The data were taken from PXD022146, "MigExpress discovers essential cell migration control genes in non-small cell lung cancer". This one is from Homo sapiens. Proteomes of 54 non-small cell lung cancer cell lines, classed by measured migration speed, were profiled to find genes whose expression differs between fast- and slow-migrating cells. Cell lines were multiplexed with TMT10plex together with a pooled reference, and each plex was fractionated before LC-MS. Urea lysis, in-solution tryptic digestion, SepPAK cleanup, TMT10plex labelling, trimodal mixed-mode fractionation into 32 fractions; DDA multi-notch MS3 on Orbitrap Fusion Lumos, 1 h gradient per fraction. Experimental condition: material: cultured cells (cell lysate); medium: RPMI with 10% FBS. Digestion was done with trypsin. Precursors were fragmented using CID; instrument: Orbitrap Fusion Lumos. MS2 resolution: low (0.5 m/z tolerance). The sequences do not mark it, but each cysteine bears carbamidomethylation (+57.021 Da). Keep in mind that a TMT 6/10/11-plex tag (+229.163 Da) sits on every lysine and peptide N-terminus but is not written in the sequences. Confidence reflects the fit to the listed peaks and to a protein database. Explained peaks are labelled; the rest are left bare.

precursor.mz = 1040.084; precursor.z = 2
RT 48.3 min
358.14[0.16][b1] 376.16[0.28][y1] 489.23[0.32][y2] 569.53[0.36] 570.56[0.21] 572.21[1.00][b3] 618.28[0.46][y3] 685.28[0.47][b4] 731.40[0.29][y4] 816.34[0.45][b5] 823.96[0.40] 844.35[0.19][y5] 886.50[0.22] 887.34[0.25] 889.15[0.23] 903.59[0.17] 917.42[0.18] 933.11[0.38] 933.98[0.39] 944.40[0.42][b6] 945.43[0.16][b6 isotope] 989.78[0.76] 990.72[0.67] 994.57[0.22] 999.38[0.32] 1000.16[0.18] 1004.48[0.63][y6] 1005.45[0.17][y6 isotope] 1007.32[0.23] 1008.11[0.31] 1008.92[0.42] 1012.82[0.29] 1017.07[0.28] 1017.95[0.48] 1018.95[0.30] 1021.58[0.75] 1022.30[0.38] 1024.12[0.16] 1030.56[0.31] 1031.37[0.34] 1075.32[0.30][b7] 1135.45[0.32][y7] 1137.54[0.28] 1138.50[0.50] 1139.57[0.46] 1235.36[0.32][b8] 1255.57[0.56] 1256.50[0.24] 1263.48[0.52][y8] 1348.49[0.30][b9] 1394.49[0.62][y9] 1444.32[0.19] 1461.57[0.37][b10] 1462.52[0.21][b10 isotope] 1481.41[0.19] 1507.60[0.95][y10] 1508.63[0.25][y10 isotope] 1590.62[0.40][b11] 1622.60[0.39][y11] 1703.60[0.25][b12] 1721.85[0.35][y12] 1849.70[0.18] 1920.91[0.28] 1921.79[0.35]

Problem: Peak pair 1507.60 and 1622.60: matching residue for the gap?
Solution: Peak-to-peak difference 115.00; matches aspartate (D), residue mass 115.03.

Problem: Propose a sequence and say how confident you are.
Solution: QVDIMQMCIIELK
Estimated probability: 0.99

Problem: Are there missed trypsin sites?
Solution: It has none.

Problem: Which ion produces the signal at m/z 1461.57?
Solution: m/z 1461.57: b10, the first 10 residues (QVDIMQMCII), charge 1+.

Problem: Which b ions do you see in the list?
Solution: b1, b3, b4, b5, b6, b7, b8, b9, b10, b11 and b12.

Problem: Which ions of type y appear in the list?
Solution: y1, y2, y3, y4, y5, y6, y7, y8, y9, y10, y11 and y12.